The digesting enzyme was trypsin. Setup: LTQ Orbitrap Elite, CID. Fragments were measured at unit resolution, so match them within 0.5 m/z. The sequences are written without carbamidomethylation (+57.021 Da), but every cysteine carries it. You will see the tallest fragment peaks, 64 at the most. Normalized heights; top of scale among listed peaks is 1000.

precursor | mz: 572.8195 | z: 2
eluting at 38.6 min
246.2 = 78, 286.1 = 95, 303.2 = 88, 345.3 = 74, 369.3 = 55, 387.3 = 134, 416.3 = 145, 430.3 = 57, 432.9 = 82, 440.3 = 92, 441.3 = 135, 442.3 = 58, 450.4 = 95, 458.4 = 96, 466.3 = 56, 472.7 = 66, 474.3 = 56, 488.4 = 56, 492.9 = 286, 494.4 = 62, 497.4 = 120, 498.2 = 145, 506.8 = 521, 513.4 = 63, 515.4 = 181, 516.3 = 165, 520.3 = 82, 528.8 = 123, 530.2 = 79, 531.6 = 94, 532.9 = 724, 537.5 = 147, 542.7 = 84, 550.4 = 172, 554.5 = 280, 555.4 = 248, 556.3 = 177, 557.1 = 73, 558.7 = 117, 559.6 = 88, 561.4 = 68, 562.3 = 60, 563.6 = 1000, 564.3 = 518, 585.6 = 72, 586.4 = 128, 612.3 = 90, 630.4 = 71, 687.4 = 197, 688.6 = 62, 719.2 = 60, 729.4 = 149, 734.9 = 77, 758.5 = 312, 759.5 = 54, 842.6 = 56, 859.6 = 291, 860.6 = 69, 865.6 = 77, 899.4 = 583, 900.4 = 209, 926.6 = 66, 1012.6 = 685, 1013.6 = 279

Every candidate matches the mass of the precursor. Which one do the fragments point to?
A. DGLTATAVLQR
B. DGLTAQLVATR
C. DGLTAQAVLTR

Choose A, DGLTATAVLQR. Totals of matched b and y ions: 15 for A, 10 for B and 11 for C.

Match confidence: 99%
Ion assignments: 303.2 (y2), 416.3 (y3), 515.4 (y4), 586.4 (y5), 687.4 (y6), 758.5 (y7), 859.6 (y8), 286.1 (b3), 387.3 (b4), 630.4 (b7), 729.4 (b8), 497.4 (y4-H2O), 369.3 (b4-H2O), 440.3 (b5-H2O), 612.3 (b7-H2O), 563.6 (precursor-H2O^2+), 688.6 (y6 M+1), 759.5 (y7 M+1), 860.6 (y8 M+1)